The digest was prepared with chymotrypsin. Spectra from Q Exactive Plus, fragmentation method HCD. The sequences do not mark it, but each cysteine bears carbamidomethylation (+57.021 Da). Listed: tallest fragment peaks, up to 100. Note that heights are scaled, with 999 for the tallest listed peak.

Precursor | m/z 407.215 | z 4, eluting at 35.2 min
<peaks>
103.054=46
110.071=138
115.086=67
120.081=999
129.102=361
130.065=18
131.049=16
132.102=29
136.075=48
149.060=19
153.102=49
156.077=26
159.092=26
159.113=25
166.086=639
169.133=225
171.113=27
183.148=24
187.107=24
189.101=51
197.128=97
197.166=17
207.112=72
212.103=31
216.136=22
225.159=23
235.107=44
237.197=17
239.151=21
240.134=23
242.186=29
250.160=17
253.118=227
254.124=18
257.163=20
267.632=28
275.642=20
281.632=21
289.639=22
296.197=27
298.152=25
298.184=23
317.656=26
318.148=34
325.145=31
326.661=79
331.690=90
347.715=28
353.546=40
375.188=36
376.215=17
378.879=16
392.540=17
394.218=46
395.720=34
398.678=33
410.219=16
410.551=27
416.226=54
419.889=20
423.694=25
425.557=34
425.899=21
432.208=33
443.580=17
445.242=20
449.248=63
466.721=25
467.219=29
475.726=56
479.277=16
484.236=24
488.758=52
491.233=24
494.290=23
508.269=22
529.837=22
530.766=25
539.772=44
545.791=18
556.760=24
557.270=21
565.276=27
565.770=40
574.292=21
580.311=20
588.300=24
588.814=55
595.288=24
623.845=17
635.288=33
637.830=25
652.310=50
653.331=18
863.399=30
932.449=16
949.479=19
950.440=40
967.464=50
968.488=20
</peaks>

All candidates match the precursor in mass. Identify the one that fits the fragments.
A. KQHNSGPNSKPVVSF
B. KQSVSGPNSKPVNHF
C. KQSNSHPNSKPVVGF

Answer A: KQHNSGPNSKPVVSF. The counts of b and y ions that match are 19 for A, 2 for B and 2 for C.

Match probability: 99%
Ion assignments: y1 (166.086) | y2 (253.118) | b2 (257.163) | b3 (394.218) | b4 (508.269) | b5 (595.288) | b5++ (298.152) | b6 (652.310) | b6++ (326.661) | b7++ (375.188) | b8 (863.399) | b8++ (432.208) | b9 (950.440) | b9++ (475.726) | b10++ (539.772) | b11++ (588.300) | b11+++ (392.540) | b12++ (637.830) | b12+++ (425.557) | y2-H2O (235.107) | b2-H2O (239.151) | b2-NH3 (240.134) | b2-H2O++ (120.081) | b3-H2O (376.215) | b3-NH3++ (189.101) | b4-NH3 (491.233) | b5-NH3++ (289.639) | b6-NH3 (635.288) | b6-H2O++ (317.656) | b6-NH3++ (318.148) | b8-NH3++ (423.694) | b9-H2O++ (466.721) | b9-NH3++ (467.219) | b10-H2O++ (530.766) | int VS-CO (159.113) | int PV-CO (169.133) | int VS (187.107) | int PV (197.128) | int PN (212.103) | int SK (216.136) | int PVV (296.197) | H immonium (110.071)